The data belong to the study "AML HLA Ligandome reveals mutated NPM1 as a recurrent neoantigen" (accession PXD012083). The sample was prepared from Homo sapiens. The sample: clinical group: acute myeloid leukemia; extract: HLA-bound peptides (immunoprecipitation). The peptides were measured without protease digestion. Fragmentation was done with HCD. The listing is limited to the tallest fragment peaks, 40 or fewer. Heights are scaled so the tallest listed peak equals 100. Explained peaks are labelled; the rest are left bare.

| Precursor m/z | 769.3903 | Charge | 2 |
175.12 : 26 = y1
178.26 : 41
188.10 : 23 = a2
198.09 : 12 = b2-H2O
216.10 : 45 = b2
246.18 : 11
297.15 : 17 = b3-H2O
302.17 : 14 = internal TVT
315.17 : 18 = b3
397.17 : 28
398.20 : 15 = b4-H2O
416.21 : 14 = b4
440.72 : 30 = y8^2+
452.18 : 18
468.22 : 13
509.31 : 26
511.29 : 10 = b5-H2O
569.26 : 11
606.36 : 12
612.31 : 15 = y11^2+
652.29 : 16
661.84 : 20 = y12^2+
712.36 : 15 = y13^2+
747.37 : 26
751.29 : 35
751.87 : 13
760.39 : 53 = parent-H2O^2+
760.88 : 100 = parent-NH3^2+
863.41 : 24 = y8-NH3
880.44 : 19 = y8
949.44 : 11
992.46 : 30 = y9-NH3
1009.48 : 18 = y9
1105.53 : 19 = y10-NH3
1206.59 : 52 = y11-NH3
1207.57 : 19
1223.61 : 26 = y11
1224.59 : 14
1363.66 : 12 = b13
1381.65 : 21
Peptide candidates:
- NTVTIESNSGGFRR, secure, 99%
PTMs: none
Chemical formula: C63H104N22O23
Precursor mass error: +1.0 ppm
Bond coverage: 7 of 13
Protein match: E3 ubiquitin-protein ligase RNF6 (RNF6, Q9Y252)
Order not fixed by the main ion series: S7-R13